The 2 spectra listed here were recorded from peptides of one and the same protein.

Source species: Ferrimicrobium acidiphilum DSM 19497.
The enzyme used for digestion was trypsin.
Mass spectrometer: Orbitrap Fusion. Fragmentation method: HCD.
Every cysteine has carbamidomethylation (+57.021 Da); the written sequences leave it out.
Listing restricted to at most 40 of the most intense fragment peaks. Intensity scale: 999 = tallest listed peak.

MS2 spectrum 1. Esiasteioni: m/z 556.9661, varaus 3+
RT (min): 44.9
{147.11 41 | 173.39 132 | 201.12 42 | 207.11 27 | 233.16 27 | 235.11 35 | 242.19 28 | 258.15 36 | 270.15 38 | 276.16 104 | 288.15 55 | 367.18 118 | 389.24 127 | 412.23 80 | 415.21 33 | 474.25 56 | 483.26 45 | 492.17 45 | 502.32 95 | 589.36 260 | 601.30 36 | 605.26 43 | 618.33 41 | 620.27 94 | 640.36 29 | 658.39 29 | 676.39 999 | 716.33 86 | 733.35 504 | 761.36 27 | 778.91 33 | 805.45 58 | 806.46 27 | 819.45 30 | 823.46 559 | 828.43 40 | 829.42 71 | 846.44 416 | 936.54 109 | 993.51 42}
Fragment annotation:
147.11	y1
276.16	y2
389.24	y3
502.32	y4
589.36	y5
676.39	y6
823.46	y7
412.23	y7++
936.54	y8
242.19	b2
618.33	b5
733.35	b6
367.18	b6++
846.44	b7
993.51	b8
258.15	y2-H2O
805.45	y7-H2O
601.30	b5-NH3
716.33	b6-NH3
828.43	b7-H2O
829.42	b7-NH3
415.21	b7-NH3++
201.12	int(SL)
207.11	int(FS-CO)
235.11	int(FS)
270.15	int(SSL-H2O)
288.15	int(SSL)
492.17	int(DNFD)
Assignment: IKDNFDLFSSLIEK, almost certain

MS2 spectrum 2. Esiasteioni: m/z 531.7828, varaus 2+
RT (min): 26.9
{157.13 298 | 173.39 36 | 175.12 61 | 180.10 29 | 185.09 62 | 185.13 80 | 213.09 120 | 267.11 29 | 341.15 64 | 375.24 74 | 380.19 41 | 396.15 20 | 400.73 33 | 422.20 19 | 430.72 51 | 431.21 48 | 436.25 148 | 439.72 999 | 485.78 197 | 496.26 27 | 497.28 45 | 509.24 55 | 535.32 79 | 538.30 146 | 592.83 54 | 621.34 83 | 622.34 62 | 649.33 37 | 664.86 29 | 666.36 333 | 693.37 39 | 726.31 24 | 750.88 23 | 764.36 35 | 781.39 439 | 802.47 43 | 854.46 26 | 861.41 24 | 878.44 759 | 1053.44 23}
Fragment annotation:
175.12	y1
375.24	y3
538.30	y4
666.36	y5
781.39	y6
878.44	y7
439.72	y7++
496.26	y8++
185.13	b2
649.33	y5-NH3
764.36	y6-NH3
861.41	y7-NH3
430.72	y7-H2O++
431.21	y7-NH3++
157.13	a2
185.09	int(PD-CO)
213.09	int(PD)
341.15	int(PDQ)
Assignment: ALPDQYSLR, almost certain

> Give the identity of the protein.
DUF262 domain-containing protein (FEAC_28740, A0A0D8FQI6).

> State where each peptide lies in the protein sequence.
ALPDQYSLR (147-155), IKDNFDLFSSLIEK (156-169).

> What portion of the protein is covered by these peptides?
Covered: 23 of 709 residues = 3%.